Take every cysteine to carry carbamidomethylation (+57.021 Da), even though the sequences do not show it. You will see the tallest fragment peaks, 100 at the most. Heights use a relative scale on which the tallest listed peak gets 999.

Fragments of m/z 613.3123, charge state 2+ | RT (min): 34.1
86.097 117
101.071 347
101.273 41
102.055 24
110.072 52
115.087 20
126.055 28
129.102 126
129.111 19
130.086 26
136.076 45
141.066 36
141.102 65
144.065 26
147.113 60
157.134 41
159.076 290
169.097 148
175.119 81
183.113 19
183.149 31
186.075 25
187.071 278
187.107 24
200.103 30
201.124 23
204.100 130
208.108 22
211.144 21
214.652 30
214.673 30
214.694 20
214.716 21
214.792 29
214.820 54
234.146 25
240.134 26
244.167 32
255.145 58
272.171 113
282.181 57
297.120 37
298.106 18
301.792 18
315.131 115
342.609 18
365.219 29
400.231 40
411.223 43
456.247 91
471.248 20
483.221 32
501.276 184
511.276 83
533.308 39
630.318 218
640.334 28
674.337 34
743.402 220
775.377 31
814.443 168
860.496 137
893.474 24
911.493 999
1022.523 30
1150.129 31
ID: DAQPALETQPR [firm]
Formula: C51H84N16O19; Monoisotopic mass: 1224.6099 Da; Mass error: +0.1 ppm; Share of listed intensity explained: 73%; Cleavages seen: 9 of 10; Species: Mus musculus; Residues whose order the peaks leave open: D1-A2
Fragment assignments: imm. L/I = 86.097; imm. Q = 101.071; imm. E = 102.055; internal PA-CO = 141.102; a2 = 159.076; internal PA = 169.097; y1 = 175.119; b2 = 187.071; internal AQ = 200.103; y2-NH3 = 255.145; y2 = 272.171; internal PAL = 282.181; b3-H2O = 297.120; b3-NH3 = 298.106; b3 = 315.131; y3 = 400.231; internal PALE = 411.223; y8++ = 456.247; b5 = 483.221; y4 = 501.276; y9-H2O++ = 511.276; y5 = 630.318; internal PALETQ = 640.334; y6 = 743.402; y7 = 814.443; y8-H2O = 893.474; y8 = 911.493; y9-NH3 = 1022.523

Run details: Species listed for the study: Bos taurus and Mus musculus. Experimental condition: material: retina serial section; section number: 6. The proteins had been digested by trypsin. Mass spectrometer: Q Exactive HF. Fragmentation method: HCD.